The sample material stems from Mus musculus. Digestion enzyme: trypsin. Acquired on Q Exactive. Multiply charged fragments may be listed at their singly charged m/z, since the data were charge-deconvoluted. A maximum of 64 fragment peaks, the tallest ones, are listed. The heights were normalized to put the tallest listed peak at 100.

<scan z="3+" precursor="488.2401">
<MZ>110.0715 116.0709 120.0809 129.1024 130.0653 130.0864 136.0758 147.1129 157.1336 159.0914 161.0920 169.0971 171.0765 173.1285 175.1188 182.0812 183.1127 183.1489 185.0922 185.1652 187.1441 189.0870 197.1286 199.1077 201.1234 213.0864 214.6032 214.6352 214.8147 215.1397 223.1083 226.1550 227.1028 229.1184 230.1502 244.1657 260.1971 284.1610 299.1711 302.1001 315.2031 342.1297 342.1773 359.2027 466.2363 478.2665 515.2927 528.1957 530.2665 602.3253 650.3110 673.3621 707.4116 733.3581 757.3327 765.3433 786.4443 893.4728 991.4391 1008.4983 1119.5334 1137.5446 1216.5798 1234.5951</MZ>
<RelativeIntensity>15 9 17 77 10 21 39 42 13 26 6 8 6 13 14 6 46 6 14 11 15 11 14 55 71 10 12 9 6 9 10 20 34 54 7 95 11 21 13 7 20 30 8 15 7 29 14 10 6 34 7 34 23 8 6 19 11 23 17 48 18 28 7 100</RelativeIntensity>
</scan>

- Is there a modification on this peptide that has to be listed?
  No, nothing to report.

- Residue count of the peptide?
  Its length is 13 residues.

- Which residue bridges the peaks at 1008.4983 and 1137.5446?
  Peak-to-peak difference 129.0463; matches glutamate (E), residue mass 129.0426.

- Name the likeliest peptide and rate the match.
  IDPEDGETKYAPK
Match confidence: very high

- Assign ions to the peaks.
  y11 = 1234.5951 | y2 = 244.1657 | y1-H2O = 129.1024 | a2 = 201.1234 | internal PE-CO = 199.1077 | b2 = 229.1184 | y9 = 1008.4983 | y1 = 147.1129 | Y immonium = 136.0758 | internal PE = 227.1028 | internal DPE = 342.1297 | y4 = 478.2665 | y10 = 1137.5446 | y8 = 893.4728 | y6 = 707.4116 | y1-NH3 = 130.0864 | y2-H2O = 226.1550 | y3 = 315.2031 | y10-H2O = 1119.5334 | internal DP-CO = 185.0922 | internal PEDGE = 528.1957 | internal DP = 213.0864 | internal AP = 169.0971 | internal TK = 230.1502 | y11-H2O = 1216.5798 | internal EDG = 302.1001

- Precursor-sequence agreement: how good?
  theoretical_mz=488.2402; error=-0.2 ppm.

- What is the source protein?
  Immunoglobulin heavy variable 14-2 (Ighv14-2, A0A075B5R7), residues 70 to 82 (other genes whose proteins hold it: 13).